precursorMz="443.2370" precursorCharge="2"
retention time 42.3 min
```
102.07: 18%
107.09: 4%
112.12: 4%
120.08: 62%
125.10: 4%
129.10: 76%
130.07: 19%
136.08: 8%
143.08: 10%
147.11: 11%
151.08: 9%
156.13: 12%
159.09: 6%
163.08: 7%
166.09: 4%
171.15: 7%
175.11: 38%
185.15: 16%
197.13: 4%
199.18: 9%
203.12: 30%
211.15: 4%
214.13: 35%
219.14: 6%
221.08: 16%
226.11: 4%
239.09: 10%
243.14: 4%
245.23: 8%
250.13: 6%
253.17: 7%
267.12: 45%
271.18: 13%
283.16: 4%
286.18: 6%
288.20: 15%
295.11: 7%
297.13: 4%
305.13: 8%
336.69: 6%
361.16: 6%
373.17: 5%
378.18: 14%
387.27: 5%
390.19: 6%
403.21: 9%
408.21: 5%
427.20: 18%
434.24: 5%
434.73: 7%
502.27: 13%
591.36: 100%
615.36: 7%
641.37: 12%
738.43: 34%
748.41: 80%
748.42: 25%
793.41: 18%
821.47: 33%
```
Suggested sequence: M[Oxidation]FFGVLR
How sure: fairly confident
Close rivals: n/a
Molecular formula: C42H64N10O9S
Matched intensity: 31%
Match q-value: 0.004
Stretches of unproven order: F3-G4, L6-R7
Matched peaks: y2 = 288.20; y3 = 387.27; y5 = 591.36; y6 = 738.43; b2 = 295.11; y2-NH3 = 271.18; b3-CH4SO = 378.18; a2 = 267.12; parent-NH3++ = 434.73; Imm-F = 120.08

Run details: Protease used: trypsin.